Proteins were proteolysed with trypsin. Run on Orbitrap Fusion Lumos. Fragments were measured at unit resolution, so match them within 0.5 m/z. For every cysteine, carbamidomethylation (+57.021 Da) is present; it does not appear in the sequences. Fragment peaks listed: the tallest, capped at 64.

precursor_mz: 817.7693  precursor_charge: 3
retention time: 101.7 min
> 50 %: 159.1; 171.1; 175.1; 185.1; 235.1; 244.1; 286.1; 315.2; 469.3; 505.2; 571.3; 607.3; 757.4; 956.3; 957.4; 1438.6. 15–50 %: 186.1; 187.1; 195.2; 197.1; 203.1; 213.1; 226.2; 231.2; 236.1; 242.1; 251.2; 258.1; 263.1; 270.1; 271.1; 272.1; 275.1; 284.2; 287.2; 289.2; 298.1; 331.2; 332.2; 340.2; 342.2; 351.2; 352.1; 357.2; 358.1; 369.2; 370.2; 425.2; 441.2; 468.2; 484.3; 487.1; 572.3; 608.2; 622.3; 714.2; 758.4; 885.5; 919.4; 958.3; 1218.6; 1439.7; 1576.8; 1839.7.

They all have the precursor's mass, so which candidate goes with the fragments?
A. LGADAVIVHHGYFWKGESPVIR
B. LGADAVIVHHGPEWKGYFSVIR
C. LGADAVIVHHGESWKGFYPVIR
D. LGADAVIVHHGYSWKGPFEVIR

Option: A; peptide: LGADAVIVHHGYFWKGESPVIR. Per candidate, the matched b and y ions number 12 for A, 5 for B, 6 for C and 7 for D.

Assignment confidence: very strong, 99%
Explained peaks: 175.1 (y1), 484.3 (y4), 571.3 (y5), 286.1 (y5 2+), 351.2 (y6 2+), 757.4 (y7), 885.5 (y8), 1218.6 (y10), 1438.6 (y12), 171.1 (b2), 242.1 (b3), 357.2 (b4), 270.1 (y2-H2O), 340.2 (b4-NH3), 622.3 (b7-H2O), 159.1 (imm W), 758.4 (y7 isotope), 1439.7 (y12 isotope)